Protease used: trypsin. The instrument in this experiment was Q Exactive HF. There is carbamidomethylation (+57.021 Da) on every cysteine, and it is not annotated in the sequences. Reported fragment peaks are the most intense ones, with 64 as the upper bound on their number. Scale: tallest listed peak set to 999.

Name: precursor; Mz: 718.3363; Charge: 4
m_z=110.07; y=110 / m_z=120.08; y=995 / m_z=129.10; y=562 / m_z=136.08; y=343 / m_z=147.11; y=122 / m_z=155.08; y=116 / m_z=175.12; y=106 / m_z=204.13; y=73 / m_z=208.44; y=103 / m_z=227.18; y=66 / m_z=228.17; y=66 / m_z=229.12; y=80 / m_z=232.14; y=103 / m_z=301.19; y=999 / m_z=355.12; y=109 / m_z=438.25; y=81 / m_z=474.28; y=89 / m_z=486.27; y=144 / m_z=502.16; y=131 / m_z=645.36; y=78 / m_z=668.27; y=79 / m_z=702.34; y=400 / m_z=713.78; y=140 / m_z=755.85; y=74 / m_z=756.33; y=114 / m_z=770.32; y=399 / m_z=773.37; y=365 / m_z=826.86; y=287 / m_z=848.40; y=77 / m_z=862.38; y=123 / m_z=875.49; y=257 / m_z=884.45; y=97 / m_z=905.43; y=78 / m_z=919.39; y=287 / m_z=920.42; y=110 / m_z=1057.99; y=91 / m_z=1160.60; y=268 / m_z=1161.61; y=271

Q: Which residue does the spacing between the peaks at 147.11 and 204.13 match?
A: The residue matching the gap of 57.02 is glycine (G), residue mass 57.02.

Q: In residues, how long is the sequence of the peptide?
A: Residue count: 25.

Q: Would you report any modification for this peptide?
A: No, none to report.

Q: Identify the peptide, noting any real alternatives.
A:
1. YSEKCHDFQCALLANLFASEGQPGK (99%)

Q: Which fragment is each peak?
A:
301.19 → y3
120.08 → immonium F
129.10 → y1-H2O
702.34 → y7
770.32 → b12^2
773.37 → y8
136.08 → immonium Y
826.86 → b13^2
486.27 → y5
713.78 → b11^2
862.38 → b14^2
147.11 → y1
155.08 → int. PG
110.07 → immonium H
668.27 → b5
204.13 → y2
227.18 → int. LL

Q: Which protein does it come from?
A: Ester hydrolase C11orf54 (C11orf54, Q9H0W9), residues 145 to 169.

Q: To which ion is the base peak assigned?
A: You are looking at y3 at m/z 301.19, which corresponds to the last 3 residues (PGK), charge 1+.